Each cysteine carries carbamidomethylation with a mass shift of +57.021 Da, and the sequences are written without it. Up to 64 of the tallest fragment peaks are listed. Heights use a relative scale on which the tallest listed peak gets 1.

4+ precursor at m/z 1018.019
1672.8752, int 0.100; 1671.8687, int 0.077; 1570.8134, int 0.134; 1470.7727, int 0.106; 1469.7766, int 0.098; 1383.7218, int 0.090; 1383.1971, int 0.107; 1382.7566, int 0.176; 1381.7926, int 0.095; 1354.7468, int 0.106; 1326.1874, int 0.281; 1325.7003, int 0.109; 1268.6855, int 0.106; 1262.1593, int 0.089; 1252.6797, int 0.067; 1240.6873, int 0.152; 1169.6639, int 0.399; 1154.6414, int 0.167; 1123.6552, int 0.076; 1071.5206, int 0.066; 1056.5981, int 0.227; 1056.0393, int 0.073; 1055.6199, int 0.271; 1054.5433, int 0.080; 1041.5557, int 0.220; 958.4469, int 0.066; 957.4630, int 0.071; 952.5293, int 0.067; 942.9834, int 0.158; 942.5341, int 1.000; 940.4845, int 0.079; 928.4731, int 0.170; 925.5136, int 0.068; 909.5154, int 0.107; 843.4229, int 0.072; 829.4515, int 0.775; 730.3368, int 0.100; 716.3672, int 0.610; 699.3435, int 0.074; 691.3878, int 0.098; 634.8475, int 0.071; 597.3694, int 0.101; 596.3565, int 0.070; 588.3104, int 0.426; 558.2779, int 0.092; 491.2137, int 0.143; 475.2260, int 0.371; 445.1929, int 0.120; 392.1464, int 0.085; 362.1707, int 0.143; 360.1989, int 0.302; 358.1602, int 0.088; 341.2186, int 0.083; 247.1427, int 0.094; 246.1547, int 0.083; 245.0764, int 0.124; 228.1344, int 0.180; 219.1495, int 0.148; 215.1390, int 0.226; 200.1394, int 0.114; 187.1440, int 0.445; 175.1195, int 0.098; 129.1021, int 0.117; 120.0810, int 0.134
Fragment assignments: 596.3565 y6 | 909.5154 y9 +EAL | 1123.6552 y11 +TI | 1252.6797 y12 +E | 1325.7003 y26^2 | 247.1427 b2 +VF | 362.1707 b3 +D | 491.2137 b4 +E | 129.1021 y1-18 | 219.1495 a2 | 120.0810 immonium F
Rank 1: VFDEIETNMNLIGATAVEDKLQDQAAETIEALHAAGLK (about even)
Measured neutral mass: 4068.047 Da

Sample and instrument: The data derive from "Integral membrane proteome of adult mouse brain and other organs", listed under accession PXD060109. The analysed material came from Mus musculus. The sample: genotype: wild type; material: kidney; extract: integral membrane fraction (carbonate-extracted); time: adult. Digestion: trypsin.